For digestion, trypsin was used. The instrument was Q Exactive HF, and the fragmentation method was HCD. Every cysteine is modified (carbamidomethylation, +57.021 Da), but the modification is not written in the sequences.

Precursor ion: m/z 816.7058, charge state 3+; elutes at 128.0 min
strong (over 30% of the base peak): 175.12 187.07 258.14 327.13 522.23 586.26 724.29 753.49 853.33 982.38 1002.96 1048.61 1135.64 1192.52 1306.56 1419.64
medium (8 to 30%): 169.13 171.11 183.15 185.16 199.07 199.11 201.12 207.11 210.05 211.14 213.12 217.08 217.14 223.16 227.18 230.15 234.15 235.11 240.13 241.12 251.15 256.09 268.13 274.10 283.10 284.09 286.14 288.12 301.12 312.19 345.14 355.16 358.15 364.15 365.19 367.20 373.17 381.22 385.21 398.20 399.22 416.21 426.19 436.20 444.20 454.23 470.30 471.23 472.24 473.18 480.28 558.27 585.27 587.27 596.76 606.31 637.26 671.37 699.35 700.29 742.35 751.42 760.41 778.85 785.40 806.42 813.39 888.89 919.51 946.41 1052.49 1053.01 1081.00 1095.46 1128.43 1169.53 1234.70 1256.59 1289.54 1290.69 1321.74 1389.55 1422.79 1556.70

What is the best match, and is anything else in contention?
ADTGVLDGYHINPLEESDMTDR
Match confidence: 99%

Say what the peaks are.
175.12 y1 | 183.15 int PL-28 | 187.07 b2 | 199.07 int DT-18 | 211.14 int PL | 217.08 int DT | 223.16 int HI-28 | 240.13 int TGV-18 | 251.15 int HI | 256.09 int DTG-18 | 258.14 int TGV | 274.10 int DTG | 286.14 int LDG | 288.12 b3 | 327.13 b4-18 | 345.14 b4 | 358.15 int GYH | 365.19 int HIN | 373.17 int DTGV | 385.21 int GVLD | 416.21 a5 | 426.19 b5-18 | 444.20 b5 | 454.23 int NPLE | 471.23 int GYHI | 473.18 int DGYH | 522.23 y4 | 596.76 y10^2 | 637.26 y5 | 724.29 y6 | 778.85 y13^2 | 853.33 y7 | 888.89 y15^2 | 946.41 y16^2 | 982.38 y8 | 1002.96 y17^2 | 1052.49 y18^2 | 1081.00 y19^2 | 1095.46 y9 | 1192.52 y10 | 1256.59 b12 | 1289.54 y11-17 | 1306.56 y11 | 1419.64 y12 | 1556.70 y13

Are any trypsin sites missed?
No site was missed.

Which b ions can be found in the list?
b2, b3, b4, b5 and b12.

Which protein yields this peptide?
NADH dehydrogenase [ubiquinone] 1 alpha subcomplex assembly factor 3 (nuaf-3, Q93931, Caenorhabditis elegans), residues 33 to 54.